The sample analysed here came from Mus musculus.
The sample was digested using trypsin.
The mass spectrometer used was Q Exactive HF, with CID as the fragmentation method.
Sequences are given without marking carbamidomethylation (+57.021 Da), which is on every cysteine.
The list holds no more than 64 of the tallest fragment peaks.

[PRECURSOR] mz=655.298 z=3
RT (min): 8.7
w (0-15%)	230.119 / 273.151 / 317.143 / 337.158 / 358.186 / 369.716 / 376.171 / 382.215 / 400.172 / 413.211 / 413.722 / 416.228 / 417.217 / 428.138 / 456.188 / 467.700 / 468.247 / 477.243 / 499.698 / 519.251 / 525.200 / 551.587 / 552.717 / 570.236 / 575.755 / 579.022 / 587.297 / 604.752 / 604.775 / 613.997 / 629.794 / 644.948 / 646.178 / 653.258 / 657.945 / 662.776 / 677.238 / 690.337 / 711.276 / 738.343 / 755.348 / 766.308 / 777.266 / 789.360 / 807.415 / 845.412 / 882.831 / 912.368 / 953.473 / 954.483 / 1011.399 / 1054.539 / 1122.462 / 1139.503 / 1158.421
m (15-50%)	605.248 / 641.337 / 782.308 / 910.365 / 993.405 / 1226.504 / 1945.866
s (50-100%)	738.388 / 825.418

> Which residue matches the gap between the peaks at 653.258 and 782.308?
Taking the difference yields 129.050, in agreement with glutamate (E), residue mass 129.043.

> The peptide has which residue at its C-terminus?
Arginine [R].

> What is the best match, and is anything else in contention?
AQHNDSEQTQSPPQPGSR
Confidence: 0.99

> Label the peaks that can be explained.
416.228 y4+, 641.337 y6+, 738.388 y7+, 825.418 y8+, 413.211 y8++, 953.473 y9+, 477.243 y9++, 1054.539 y10+, 337.158 b3+, 653.258 b6+, 782.308 b7+, 910.365 b8+, 1011.399 b9+, 570.236 b10++, 1226.504 b11+, 807.415 y8-H2O+, 468.247 y9-H2O++, 519.251 y10-NH3++, 993.405 b9-H2O+, 1122.462 b10-NH3+, 604.752 b11-H2O++, 605.248 b11-NH3++, 317.143 internal-TQS, 954.483 y9+ 13C

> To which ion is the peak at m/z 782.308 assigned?
The ion b7+ accounts for m/z 782.308: the first 7 residues (AQHNDSE), charge 1+.

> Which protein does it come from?
Gremlin-1 (Grem1, O70326), residues 39 to 56.

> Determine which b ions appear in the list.
b3, b6, b7, b8, b9, b10 and b11.